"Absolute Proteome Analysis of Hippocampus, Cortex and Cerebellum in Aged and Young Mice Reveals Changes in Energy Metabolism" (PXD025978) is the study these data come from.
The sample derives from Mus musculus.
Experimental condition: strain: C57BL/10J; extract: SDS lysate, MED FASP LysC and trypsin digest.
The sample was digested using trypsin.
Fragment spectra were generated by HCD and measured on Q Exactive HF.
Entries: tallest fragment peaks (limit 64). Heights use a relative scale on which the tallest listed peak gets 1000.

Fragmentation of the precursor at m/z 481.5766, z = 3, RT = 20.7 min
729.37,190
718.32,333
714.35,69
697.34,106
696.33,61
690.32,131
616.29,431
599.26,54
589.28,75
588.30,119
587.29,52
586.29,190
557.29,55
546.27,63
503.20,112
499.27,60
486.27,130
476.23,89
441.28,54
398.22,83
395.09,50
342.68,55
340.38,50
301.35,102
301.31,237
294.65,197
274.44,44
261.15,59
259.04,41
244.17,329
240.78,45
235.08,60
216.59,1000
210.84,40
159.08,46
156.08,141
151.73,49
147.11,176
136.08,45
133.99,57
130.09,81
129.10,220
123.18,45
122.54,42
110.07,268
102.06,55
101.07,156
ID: NCRELLQSTHNK (confidence 99%)
Calculated mass: 1441.7096 Da
Share of listed intensity explained: 37%
Bond coverage: 8 of 11
Source protein: Small ribosomal subunit protein mS29 (Dap3, Q9ER88)
Residues: 157-168
Measured neutral mass: 1441.708 Da
Identified fragments:
ion	m/z
immonium Q	101.07
immonium E	102.06
immonium H	110.07
y1-H2O	129.10
y1-NH3	130.09
y1	147.11
y2	261.15
y3	398.22
y4	499.27
b4	503.20
y5	586.29
b5-NH3	599.26
b5	616.29
y6-H2O	696.33
y6	714.35
b6	729.37